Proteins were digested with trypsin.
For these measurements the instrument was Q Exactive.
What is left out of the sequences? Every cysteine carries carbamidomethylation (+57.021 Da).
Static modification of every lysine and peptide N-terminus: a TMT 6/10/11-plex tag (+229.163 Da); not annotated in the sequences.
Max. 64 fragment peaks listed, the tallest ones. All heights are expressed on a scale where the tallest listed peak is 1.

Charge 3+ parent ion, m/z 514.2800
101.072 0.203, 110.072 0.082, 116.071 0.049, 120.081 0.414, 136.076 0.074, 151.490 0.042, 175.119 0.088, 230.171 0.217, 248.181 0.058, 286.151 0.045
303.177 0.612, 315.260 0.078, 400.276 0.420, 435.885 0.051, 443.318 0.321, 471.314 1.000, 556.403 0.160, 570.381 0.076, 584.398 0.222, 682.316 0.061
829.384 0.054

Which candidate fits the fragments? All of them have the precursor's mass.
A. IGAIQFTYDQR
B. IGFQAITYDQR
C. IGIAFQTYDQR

A. The counts of b and y ions that match are 7 for A, 4 for B and 5 for C.

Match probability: 99%
Explained peaks: b3 at 471.314; y2 at 303.177; b2 at 400.276; F immonium at 120.081; a3 at 443.318; b4 at 584.398; whole tag at 230.171; Q immonium at 101.072; a4 at 556.403; y1 at 175.119; a1 at 315.260; Y immonium at 136.076; y5 at 682.316; y6 at 829.384; y2-NH3 at 286.151